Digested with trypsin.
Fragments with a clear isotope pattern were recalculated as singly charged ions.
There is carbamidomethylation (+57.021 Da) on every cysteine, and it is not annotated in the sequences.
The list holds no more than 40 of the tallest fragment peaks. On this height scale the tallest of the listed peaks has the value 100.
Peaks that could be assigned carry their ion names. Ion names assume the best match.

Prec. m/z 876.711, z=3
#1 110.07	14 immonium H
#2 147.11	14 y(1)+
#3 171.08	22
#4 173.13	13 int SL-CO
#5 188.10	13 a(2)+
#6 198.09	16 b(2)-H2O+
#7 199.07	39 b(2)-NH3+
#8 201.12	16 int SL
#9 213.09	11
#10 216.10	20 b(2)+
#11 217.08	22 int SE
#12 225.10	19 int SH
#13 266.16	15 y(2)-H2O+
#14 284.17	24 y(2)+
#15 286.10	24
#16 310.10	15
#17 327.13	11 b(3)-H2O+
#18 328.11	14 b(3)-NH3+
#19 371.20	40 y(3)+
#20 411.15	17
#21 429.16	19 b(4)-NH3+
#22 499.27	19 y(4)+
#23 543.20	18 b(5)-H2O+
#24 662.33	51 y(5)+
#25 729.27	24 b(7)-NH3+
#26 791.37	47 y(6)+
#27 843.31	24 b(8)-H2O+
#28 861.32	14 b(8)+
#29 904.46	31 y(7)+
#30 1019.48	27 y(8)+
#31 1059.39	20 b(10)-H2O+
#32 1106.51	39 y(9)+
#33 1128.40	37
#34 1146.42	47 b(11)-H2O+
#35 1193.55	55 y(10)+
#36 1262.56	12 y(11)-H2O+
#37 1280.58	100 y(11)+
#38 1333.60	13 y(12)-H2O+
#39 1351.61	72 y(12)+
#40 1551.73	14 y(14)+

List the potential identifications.
QSETDNADSESLASSSDIEYQSHK (very strong, 99%)

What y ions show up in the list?
y1, y2, y3, y4, y5, y6, y7, y8, y9, y10, y11, y12 and y14.

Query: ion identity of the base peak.
The signal at m/z 1280.58 corresponds to y(11)+, namely the last 11 residues (SSSDIEYQSHK), charge 1+.

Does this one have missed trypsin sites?
Missed cleavages: none.

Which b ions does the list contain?
b2 and b8.